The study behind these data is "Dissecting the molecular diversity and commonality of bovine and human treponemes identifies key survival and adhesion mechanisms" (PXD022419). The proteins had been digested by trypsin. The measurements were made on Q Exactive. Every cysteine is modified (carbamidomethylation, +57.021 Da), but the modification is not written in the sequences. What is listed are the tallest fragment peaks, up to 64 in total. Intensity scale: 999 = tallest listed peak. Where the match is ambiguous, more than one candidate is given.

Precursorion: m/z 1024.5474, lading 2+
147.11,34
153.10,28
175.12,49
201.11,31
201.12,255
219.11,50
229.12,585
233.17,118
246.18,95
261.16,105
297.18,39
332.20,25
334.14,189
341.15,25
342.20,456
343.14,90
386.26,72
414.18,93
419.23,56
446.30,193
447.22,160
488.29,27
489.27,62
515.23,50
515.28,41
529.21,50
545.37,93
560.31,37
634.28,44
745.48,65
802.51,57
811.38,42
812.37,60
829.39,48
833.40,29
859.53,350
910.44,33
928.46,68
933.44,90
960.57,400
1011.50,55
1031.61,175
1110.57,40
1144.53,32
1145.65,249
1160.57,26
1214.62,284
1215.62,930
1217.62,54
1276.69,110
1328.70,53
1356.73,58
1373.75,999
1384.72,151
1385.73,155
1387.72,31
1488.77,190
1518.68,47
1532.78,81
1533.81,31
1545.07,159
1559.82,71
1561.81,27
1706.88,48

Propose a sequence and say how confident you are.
{"DLIFADPMNATGGSLVTVVK": "99%"}

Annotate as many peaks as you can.
- y(1), 147.11
- a(2), 201.12
- int. FA, 219.11
- b(2), 229.12
- int. IF-CO, 233.17
- y(2), 246.18
- int. IF, 261.16
- int. IFA, 332.20
- int. FAD, 334.14
- b(3), 342.20
- int. PMN, 343.14
- int. PMNA, 414.18
- y(4), 446.30
- int. IFAD, 447.22
- b(4), 489.27
- int. PMNAT, 515.23
- y(5), 545.37
- b(5), 560.31
- y(7), 745.48
- y(8), 802.51
- y(9), 859.53
- y(10), 960.57
- y(11), 1031.61
- y(12), 1145.65
- y(13), 1276.69
- y(14)-NH3, 1356.73
- y(14), 1373.75
- y(15), 1488.77
- y(16), 1559.82
- y(17), 1706.88

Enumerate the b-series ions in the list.
b2, b3, b4 and b5.

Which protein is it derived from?
Uracil phosphoribosyltransferase (upp, A0A0B7GS01, Treponema phagedenis), residues 232 to 251; the same sequence is also encoded elsewhere (other genes: 4).

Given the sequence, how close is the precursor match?
The calculated m/z equals 1024.5403; accordingly, the error equals +7.0 ppm.

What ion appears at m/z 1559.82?
m/z 1559.82 is y(16): the last 16 residues (ADPMNATGGSLVTVVK), charge 1+.